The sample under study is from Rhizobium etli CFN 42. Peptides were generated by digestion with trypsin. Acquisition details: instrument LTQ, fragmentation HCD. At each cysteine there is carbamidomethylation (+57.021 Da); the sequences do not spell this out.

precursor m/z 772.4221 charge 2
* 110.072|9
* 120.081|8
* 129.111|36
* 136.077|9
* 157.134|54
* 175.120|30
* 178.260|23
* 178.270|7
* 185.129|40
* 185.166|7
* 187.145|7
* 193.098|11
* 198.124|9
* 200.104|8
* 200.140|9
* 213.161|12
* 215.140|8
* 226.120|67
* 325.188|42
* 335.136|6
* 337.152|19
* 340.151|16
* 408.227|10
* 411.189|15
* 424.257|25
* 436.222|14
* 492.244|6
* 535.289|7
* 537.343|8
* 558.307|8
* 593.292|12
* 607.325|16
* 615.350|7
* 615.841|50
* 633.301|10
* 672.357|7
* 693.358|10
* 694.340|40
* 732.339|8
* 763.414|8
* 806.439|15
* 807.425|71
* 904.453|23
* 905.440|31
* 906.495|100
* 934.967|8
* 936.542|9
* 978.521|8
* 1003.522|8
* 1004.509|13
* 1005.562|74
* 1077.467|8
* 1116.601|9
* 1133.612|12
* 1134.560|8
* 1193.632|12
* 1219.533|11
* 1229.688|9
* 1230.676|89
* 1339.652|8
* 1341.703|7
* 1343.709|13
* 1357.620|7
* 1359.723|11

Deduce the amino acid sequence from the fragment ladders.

Precursor (2+) at m/z 772.4221: neutral mass 1542.830 Da.

y series (read from the C-terminus; start 19.018, water plus a proton):
y1 175.120: +156.102 = R
y? 492.244: +317.124 = a gap (could be M + W, in either order)
y? 593.292: +101.048 = T
y? 694.340: +101.048 = T
y? 807.425: +113.085 = L/I
y? 906.495: +99.070 = V
y? 1005.562: +99.067 = V
y? 1133.612: +128.050 = Q
y? 1230.676: +97.064 = P
y? 1359.723: +129.047 = E
End of the y ladder to MH+: 184.11 = a gap (could be A + L/I, in either order)

Together the steps give [184.11 Da]EPQVVLTT[317.124 Da]R, with each open stretch written as its mass. L is written for L/I.

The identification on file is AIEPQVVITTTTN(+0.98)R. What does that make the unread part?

AI weighs 184.121, for the gap of 184.11.
TTN(+0.98) weighs 317.122, for the gap of 317.124.
Peptide mass: 1542.825 Da (calculated).

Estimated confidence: 0.95
Matched peaks: a2 157.134, y1 175.120, b2 185.129, int(VI-CO) 185.166, int(IT-CO) 187.145, int(PQ-CO) 198.124, int(VI) 213.161, int(IT) 215.140, int(PQ) 226.120, int(PQV) 325.188, int(PQVV) 424.257, y4 492.244, int(PQVVI) 537.343, y10-H2O++ 558.307, y5 593.292, y11-NH3++ 607.325, y11++ 615.841, y6 694.340, prec-H2O++ 763.414, y7 807.425, y8 906.495, y9 1005.562, y10-NH3 1116.601, y10 1133.612, y11 1230.676, y12-H2O 1341.703, y12 1359.723